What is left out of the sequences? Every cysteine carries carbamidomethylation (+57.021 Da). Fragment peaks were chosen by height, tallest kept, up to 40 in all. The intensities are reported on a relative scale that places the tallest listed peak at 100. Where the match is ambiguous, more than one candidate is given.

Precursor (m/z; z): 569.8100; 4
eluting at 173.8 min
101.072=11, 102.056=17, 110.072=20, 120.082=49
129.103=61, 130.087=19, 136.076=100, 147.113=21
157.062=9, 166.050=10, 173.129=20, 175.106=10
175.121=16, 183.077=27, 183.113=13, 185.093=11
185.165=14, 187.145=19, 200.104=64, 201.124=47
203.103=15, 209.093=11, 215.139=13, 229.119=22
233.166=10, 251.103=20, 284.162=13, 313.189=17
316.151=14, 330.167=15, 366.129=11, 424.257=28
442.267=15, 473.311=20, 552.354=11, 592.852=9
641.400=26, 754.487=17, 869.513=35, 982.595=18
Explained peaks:
101.072,immonium Q
129.103,y1-H2O
130.087,y1-NH3
136.076,immonium Y
147.113,y1
173.129,internal LS-CO
175.106,internal TT-CO
183.077,b2-NH3
183.113,internal LS-H2O
185.093,internal TT-H2O
187.145,internal TL-CO
200.104,b2
201.124,internal LS
203.103,internal TT
215.139,internal TL
229.119,internal DI
251.103,internal YS
313.189,b3
316.151,internal LSD
330.167,internal TLD
366.129,internal SDY
424.257,internal PPTK
473.311,y4
552.354,y5-H2O
592.852,y11++
641.400,y6
754.487,y7
869.513,y8
982.595,y9
Hits:
1. AQLSDYSDIVTTLDLAPPTKK 90%
Formula: C101H166N24O35
Monoisotopic mass: 2275.1947 Da
Bond coverage: 9 of 20
From protein: Double-strand-break repair protein rad21 homolog (RAD21, O60216)
Taxon: Homo sapiens

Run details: Source species: Homo sapiens. Cleaved with trypsin. The peptide ions were fragmented by HCD.